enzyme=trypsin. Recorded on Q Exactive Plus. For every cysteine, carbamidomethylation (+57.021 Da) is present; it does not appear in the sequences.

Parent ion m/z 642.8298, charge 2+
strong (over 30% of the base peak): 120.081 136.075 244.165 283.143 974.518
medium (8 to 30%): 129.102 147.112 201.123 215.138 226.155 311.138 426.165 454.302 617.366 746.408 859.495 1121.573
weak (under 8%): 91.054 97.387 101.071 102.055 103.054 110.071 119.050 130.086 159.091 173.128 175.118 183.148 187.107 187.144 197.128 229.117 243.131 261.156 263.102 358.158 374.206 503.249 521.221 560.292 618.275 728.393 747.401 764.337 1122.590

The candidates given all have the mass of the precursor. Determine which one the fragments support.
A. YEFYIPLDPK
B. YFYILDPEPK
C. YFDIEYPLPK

The answer is YFDIEYPLPK, option C.

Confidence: confident
Labelled peaks: 102.055 = immonium E, 120.081 = immonium F, 129.102 = y1-H2O+, 130.086 = y1-NH3+, 136.075 = immonium Y, 147.112 = y1+, 201.123 = int. DI-CO, 215.138 = int. IE-CO, 226.155 = y2-H2O+, 229.117 = int. DI, 243.131 = int. IE, 244.165 = y2+, 263.102 = int. FD, 283.143 = a2+, 311.138 = b2+, 358.158 = int. DIE, 374.206 = int. YPL, 426.165 = b3+, 454.302 = y4+, 503.249 = int. IEYP, 521.221 = int. DIEY, 617.366 = y5+, 728.393 = y6-H2O+, 746.408 = y6+, 859.495 = y7+, 974.518 = y8+